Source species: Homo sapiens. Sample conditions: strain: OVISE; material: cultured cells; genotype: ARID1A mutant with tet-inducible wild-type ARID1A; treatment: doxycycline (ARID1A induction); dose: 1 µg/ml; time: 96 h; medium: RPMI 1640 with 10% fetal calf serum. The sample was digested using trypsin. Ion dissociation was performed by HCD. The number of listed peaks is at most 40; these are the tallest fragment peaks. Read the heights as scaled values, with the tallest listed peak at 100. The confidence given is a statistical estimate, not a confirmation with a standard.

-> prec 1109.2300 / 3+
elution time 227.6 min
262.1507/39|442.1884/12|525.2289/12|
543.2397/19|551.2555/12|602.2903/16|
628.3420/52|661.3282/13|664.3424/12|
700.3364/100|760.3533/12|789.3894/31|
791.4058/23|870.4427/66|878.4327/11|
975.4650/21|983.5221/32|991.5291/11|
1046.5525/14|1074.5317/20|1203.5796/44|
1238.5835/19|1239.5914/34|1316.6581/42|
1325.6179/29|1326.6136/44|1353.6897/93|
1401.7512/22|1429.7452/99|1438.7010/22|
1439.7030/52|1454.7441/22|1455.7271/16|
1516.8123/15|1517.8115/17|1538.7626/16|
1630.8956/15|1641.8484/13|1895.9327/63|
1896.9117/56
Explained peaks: y6 700.34, y8 870.44, y9 983.52, y12 1353.69, y13 1454.74, y17 1895.93, y25 2+ 1455.73, b5 661.33, b6 789.39, b7 975.47, b8 1074.53, b9 1203.58, b9 2+ 602.29, b10 1316.66, b11 1429.75, b13 1641.85, y11-NH3 1239.59, a11 1401.75, internal PDTQT 543.24
First choice: REEFVQWVELLPDTQTPSWLGLPNNAER as its M+1 isotope (90%)
Mods: none; Molecular formula: C150H226N40O46; Calculated monoisotopic mass: 3323.6575 Da; Matched intensity: 61%; Bond coverage: 14 of 27; From protein: Cytoplasmic dynein 1 heavy chain 1 (DYNC1H1, Q14204); Order taken from the database: R1-E3, F4-V5, P12-D13, T14-Q15, P17-W19, G21-L22, P23-R28